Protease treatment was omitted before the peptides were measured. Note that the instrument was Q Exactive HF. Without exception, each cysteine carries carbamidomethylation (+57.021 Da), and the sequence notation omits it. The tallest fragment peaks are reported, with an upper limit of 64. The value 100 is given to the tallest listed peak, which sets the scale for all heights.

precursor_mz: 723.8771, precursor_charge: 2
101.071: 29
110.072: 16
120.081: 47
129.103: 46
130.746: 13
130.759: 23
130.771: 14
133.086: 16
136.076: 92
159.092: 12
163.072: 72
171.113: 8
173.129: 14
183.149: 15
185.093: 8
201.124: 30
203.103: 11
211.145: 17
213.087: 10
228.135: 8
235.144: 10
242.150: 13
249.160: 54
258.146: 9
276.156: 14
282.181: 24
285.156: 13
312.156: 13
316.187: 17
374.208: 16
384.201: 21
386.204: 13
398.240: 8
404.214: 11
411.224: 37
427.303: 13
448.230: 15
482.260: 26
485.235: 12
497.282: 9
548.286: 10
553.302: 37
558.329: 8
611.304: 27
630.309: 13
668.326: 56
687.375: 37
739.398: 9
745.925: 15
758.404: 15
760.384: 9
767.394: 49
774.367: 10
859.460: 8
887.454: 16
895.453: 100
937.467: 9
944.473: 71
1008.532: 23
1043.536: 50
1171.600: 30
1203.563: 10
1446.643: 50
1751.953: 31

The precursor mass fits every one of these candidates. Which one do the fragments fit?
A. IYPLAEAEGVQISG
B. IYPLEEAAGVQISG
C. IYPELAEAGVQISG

Best fit: A

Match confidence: 0.99
Labelled peaks:
* 136.076 = Imm-Y
* 163.072 = y2
* 944.473 = b9
* 249.160 = a2
* 1043.536 = b10
* 687.375 = b6
* 411.224 = internal PLAE
* 1171.600 = b11
* 101.071 = Imm-Q
* 611.304 = internal PLAEAE
* 482.260 = internal PLAEA
* 282.181 = internal PLA
* 374.208 = b3
* 887.454 = b8
* 758.404 = b7
* 276.156 = y3
* 386.204 = y4-18
* 285.156 = internal GVQ
* 404.214 = y4
* 760.384 = y8
* 258.146 = y3-18
* 558.329 = b5
* 859.460 = a8
* 398.240 = internal GVQI